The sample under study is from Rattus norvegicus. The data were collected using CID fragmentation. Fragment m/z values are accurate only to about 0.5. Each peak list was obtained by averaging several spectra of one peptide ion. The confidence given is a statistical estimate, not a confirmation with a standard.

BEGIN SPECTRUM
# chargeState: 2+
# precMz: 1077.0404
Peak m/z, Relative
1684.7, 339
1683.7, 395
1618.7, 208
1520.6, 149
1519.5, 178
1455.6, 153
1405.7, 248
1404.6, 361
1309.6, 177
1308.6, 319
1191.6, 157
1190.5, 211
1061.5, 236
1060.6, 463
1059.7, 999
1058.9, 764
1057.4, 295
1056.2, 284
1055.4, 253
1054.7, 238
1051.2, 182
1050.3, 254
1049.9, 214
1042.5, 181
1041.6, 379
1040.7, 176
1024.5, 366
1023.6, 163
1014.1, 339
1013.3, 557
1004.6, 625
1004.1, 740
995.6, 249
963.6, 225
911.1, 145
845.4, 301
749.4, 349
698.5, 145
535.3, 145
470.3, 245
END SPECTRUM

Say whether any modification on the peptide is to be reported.
No modifications to list.

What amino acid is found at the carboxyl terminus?
Lysine (K)

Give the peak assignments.
470.3	y3
535.3	b4
698.5	y5
749.4	b6
845.4	y6
911.1	b15++
963.6	b8
1004.1	b16++ or y16-H2O++
1013.3	y16++
1057.4	y8-H2O
1190.5	y9
1308.6	b11
1309.6	b11 iso1
1404.6	y11
1405.7	y11 iso1
1455.6	b12
1519.5	y12
1520.6	y12 iso1
1618.7	y13
1683.7	b14
1684.7	b14 iso1

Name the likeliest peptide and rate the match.
1) KKYDVDTLDMVFLDHWK: 0.99

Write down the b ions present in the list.
b4, b6, b8, b11, b12, b14 and b15.

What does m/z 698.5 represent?
The ion y5 gives the peak at m/z 698.5; it corresponds to the last 5 residues (LDHWK), charge 1+.

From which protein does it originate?
Catechol O-methyltransferase (Comt, P22734), residues 171 to 187.

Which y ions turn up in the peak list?
y3, y5, y6, y9, y11, y12, y13 and y16.